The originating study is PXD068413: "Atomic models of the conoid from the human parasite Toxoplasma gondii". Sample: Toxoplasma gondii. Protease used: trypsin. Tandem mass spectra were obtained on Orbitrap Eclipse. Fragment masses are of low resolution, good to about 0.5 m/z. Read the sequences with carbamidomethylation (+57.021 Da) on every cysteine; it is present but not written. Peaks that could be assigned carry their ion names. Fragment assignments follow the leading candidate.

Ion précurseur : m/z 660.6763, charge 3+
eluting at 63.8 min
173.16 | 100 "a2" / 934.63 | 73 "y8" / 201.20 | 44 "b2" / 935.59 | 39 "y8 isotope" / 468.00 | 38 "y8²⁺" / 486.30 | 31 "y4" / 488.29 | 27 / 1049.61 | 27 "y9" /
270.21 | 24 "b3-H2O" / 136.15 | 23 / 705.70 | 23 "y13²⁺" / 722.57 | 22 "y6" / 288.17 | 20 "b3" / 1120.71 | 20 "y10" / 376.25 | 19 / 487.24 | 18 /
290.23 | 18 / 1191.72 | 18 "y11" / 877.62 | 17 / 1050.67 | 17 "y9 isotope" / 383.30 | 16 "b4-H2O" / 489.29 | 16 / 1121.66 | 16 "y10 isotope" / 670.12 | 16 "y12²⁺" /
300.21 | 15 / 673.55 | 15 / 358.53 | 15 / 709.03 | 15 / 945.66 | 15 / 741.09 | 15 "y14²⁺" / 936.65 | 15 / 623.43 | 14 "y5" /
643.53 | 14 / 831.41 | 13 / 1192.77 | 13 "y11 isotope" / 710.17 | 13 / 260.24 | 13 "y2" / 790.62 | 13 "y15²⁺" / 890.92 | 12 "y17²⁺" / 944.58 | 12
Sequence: SLSLVAAM[+15.9949]AADPDVHPELK (confident, 99%)
PTMs: oxidation on M8
Error: +1.9 ppm
Cleavages seen: 14 of 18
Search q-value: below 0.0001
From protein: Adaptin n terminal region domain-containing protein (TGME49_221940, S8GJK1)
Position in protein: 466-484
Order not fixed by the main ion series: S1-L2, P12-D13, P16-E17, L18-K19